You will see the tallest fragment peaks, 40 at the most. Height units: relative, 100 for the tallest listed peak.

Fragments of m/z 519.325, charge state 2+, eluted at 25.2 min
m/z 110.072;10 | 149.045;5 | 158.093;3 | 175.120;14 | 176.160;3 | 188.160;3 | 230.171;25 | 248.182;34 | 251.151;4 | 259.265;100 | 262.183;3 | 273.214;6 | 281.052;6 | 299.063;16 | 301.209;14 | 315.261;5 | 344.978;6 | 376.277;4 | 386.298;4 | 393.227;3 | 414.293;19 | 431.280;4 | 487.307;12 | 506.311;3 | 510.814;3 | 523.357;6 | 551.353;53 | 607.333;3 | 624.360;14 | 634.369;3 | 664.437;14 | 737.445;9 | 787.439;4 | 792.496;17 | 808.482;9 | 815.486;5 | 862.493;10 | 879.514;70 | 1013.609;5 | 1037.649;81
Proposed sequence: [+229.1629]-AIHIQAR - 99%
Modified residues: a TMT 6/10/11-plex tag on the N-terminus | Elemental formula: C43[13C]4H81N14[15N]O11 | Theoretical neutral mass: 1036.6345 Da | Bonds covered: 6 of 6 | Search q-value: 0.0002 | Protein: FMN-dependent NADH:quinone oxidoreductase 2 (azoR2, O32224) | Measured neutral mass: 1036.635 Da
Fragment annotation: y1 +R 175.120, y5 624.360, y6 +I 737.445, b1 +[+229.1629]-A 301.209, b2 +I 414.293, b3 +H 551.353, b4 +I 664.437, b5 +Q 792.496, y1-NH3 158.093, y5-NH3 607.333, a1 273.214, a2 386.298, a3 523.357, precursor-NH3²⁺ 510.814, precursor 1037.649, imm. H 110.072, tag ion 230.171

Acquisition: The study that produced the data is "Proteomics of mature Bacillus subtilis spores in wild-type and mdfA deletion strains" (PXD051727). Organism: Bacillus subtilis PY79. Experimental condition: strain: PY79; material: mature spores; extract: high pH reversed-phase peptide fraction; fraction: 8. Protein digestion was performed with trypsin. Measurements were performed with Orbitrap Fusion as the instrument.